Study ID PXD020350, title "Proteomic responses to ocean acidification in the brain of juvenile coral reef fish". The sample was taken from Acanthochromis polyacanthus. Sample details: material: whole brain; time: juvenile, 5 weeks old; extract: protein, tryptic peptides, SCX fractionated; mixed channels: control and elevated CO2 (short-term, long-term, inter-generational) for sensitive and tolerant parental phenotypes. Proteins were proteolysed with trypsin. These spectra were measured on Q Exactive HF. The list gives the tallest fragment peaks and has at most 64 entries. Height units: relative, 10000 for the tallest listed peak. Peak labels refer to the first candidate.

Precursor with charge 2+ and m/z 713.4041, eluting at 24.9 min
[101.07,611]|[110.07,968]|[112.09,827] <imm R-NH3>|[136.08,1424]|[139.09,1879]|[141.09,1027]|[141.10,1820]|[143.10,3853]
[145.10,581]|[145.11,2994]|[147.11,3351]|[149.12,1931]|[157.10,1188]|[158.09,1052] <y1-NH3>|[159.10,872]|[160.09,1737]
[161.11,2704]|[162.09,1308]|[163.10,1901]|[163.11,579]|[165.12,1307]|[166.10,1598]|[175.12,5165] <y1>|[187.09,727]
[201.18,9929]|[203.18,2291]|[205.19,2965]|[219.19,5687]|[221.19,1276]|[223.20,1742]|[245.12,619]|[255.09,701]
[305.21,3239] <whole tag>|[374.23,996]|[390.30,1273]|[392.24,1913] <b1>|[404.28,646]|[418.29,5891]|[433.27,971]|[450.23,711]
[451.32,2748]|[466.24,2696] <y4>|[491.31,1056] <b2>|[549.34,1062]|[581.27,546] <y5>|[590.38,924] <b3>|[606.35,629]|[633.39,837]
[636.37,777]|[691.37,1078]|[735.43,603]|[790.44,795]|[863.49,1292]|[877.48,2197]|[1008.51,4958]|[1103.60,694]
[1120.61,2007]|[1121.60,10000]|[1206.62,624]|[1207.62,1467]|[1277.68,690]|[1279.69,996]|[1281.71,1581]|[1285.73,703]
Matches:
1. [iTRAQ8plex]-SVVLAAN[Deamidated]SFGR (confidence 80%)
2. something unlisted (confidence 20%)
Neutral mass: 1424.794 Da